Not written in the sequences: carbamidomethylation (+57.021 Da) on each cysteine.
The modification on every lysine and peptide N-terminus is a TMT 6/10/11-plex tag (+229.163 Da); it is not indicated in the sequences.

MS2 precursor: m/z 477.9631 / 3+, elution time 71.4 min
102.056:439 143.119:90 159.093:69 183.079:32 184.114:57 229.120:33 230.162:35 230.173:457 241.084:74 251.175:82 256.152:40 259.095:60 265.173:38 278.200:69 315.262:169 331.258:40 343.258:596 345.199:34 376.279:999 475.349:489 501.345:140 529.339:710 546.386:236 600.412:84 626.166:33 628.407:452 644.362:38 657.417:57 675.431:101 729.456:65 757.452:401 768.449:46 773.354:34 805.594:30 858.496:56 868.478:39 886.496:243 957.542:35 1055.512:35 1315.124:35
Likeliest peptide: LWVEEAVK [high]
Precursor error: +9.5 ppm
Backbone bonds with an ion: 7 of 7
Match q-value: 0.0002
From protein: Epiplakin (Eppk1, Q8R0W0)
Protein positions: 344-351
Observed mass: 1430.867 Da
Order not shown by the fragments: none
Fragment matches: 376.279 -> y1, 529.339 -> b2, 343.258 -> b1, 475.349 -> y2, 230.173 -> whole tag, 628.407 -> b3, 102.056 -> immonium E, 757.452 -> b4, 886.496 -> b5, 546.386 -> y3, 315.262 -> a1, 501.345 -> a2, 675.431 -> y4, 600.412 -> a3, 241.084 -> EE-H2O internal, 159.093 -> immonium W, 729.456 -> a4, 259.095 -> EE internal, 657.417 -> y4-H2O, 858.496 -> a5, 868.478 -> b5-H2O, 957.542 -> b6, 229.120 -> VE internal

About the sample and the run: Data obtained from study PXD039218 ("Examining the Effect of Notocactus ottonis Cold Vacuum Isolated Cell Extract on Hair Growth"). Recorded for this sample: organism: Mus musculus; material: skin; treatment: vehicle (propylene glycol, ethanol, water); time: 1 week; fraction: 4. The digestion used trypsin. Peptides were fragmented with HCD and the spectra were recorded on Q Exactive.